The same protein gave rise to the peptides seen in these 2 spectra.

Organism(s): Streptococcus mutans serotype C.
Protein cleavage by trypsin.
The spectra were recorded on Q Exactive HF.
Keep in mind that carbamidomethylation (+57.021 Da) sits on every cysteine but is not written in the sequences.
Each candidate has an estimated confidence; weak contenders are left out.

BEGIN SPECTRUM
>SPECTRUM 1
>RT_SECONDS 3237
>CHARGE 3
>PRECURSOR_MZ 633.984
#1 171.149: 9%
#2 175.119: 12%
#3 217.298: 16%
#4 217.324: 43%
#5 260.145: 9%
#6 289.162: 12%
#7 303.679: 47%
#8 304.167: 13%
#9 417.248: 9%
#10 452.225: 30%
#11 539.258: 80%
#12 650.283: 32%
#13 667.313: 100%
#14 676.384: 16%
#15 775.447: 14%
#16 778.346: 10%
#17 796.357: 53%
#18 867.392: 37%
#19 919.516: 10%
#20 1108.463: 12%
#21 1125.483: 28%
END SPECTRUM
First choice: MKFVGLVGSNAEQSYNR [secure, 99%]
Fragment assignments: 175.119 (y1) | 260.145 (b2) | 289.162 (y2) | 304.167 (internal-FVG) | 417.248 (internal-FVGL) | 452.225 (y3) | 539.258 (y4) | 650.283 (y5-NH3) | 667.313 (y5) | 676.384 (b6) | 775.447 (b7) | 778.346 (y6-H2O) | 796.357 (y6) | 867.392 (y7) | 919.516 (b9) | 1108.463 (y10-NH3) | 1125.483 (y10)

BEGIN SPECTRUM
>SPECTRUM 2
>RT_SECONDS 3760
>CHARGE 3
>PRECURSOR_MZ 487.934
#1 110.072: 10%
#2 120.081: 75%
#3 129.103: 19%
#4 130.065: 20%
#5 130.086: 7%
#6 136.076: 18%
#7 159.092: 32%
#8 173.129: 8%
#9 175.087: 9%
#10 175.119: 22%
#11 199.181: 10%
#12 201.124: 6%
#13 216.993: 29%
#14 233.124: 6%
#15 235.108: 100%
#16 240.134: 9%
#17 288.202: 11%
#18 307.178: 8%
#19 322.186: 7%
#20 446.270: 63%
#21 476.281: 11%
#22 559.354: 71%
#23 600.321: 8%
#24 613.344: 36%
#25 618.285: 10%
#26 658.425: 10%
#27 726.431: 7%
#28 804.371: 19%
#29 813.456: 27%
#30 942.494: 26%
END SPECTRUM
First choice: M(ox)KNVEWVIGTLR [secure, 99%]
Fragment assignments: 159.092 (imm(W)) | 175.119 (y1) | 288.202 (y2) | 446.270 (y4) | 559.354 (y5) | 618.285 (b5) | 658.425 (y6) | 804.371 (b6)
Another precursor seems to contribute: DFGSIESIHSITR, charge 3, m/z 487.92; its peaks: 476.281 (y4) | 613.344 (y5) | 813.456 (y7) | 942.494 (y8)

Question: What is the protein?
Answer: NAD(P)H-dependent oxidoreductase (IGS65_002795, A0AAX1K3Y3).

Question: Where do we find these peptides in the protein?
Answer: MKFVGLVGSNAEQSYNR (1-17), MKNVEWVIGTLR (300-311).

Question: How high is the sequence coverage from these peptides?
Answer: Together they cover 29 out of 418 residues (7%).